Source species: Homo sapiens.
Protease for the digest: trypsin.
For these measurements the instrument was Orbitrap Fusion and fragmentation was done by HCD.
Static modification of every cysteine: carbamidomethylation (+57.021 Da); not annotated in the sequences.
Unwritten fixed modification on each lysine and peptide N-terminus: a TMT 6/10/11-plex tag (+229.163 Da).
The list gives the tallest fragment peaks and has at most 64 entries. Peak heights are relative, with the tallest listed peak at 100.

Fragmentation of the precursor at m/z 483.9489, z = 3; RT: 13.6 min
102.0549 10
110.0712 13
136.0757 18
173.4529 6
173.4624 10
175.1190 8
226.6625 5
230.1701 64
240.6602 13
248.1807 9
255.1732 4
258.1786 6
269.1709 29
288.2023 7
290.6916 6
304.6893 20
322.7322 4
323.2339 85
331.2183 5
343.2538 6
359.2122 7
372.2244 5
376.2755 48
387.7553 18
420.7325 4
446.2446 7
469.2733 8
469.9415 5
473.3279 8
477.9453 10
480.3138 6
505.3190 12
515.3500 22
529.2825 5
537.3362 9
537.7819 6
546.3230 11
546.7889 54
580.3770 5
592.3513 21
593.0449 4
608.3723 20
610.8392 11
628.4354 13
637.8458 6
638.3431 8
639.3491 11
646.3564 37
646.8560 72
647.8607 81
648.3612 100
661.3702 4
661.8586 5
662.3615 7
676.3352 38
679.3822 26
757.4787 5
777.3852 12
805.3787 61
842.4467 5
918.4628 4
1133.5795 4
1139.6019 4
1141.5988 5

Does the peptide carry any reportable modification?
No reportable modification.

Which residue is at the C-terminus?
Lysine, K.

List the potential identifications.
ESTEELRK, high, 99%

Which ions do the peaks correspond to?
mz,ion
102.0549,imm(E)
230.1701,cleaved tag
258.1786,y2-NH3++
323.2339,y3++
331.2183,a1
359.2122,b1
376.2755,y1
387.7553,y4++
446.2446,b2
477.9453,prec-H2O+++
515.3500,y2-NH3
529.2825,b3-H2O
537.7819,b7++
628.4354,y3-NH3
676.3352,b4
757.4787,y4-NH3
777.3852,a5
805.3787,b5
918.4628,b6
Another precursor seems to contribute: IHGAYSSEK (3+, m/z 483.94): b2 480.3138, y2 505.3190, b3 537.3362, y3 592.3513, b4 608.3723, y4 679.3822, y5 842.4467